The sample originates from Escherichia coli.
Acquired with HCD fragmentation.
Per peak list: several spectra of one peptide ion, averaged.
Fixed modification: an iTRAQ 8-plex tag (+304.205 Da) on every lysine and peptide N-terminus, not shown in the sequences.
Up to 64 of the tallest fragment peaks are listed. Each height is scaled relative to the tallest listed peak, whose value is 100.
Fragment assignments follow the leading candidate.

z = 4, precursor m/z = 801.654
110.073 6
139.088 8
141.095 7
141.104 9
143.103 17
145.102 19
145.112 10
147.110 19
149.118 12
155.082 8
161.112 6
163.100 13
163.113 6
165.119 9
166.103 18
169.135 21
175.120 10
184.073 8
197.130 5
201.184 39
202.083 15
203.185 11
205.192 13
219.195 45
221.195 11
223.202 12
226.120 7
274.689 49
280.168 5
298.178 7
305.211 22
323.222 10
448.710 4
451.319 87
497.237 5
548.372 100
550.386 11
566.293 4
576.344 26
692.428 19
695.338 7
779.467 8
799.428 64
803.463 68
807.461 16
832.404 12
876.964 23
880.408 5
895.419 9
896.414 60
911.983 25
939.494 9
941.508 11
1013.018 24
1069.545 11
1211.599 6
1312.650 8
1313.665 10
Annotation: 548.37 = y2, 451.32 = y1, 799.43 = b11²⁺, 274.69 = y2²⁺, 576.34 = b2, 911.98 = b14²⁺, 305.21 = cleaved tag, 692.43 = y4, 807.46 = y5, 1069.55 = b17²⁺, 226.12 = internal PAG
Possible peptides:
1. RDVRPPAGWEEPGASNNSGDN(+0.98)GSPK | highly likely, 85%
Matched intensity: 39%
Bond coverage: 8 of 24
Taxon: Escherichia coli